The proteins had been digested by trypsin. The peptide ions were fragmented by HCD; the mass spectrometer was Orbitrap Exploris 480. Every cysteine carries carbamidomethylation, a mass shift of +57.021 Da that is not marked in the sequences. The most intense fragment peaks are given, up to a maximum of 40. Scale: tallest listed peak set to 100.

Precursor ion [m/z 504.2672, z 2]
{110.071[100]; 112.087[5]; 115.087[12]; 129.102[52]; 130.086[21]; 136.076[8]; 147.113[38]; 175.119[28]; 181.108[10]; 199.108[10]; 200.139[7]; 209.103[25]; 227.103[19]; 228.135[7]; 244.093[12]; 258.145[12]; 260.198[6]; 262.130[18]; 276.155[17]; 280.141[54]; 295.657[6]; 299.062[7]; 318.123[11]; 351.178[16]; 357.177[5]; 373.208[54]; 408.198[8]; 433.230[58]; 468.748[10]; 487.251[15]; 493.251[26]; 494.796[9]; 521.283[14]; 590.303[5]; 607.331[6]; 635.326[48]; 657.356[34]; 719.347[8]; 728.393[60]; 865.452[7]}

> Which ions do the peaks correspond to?
147.11 [y1 +K], 276.16 [y2 +E], 373.21 [y3 +P], 487.25 [y4 +N], 657.36 [y6 +GL], 728.39 [y7 +A], 865.45 [y8 +H], 433.23 [y8(2+)], 468.75 [y9(2+) +A], 280.14 [b3 +AAH], 351.18 [b4 +A], 408.20 [b5 +G], 521.28 [b6 +L], 635.33 [b7 +N], 129.10 [y1-H2O], 130.09 [y1-NH3], 258.15 [y2-H2O], 262.13 [b3-H2O], 115.09 [a2], 607.33 [a7], 181.11 [int(AH-CO)], 199.11 [int(PE-CO)], 200.14 [int(LN-CO)], 209.10 [int(AH)], 227.10 [int(PE)], 228.14 [int(LN)], 110.07 [Imm-H]

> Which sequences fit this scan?
- AAHAGLNPEK, probability 99%

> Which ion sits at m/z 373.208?
m/z 373.208 is identified as y3, representing the last 3 residues (PEK), charge 1+.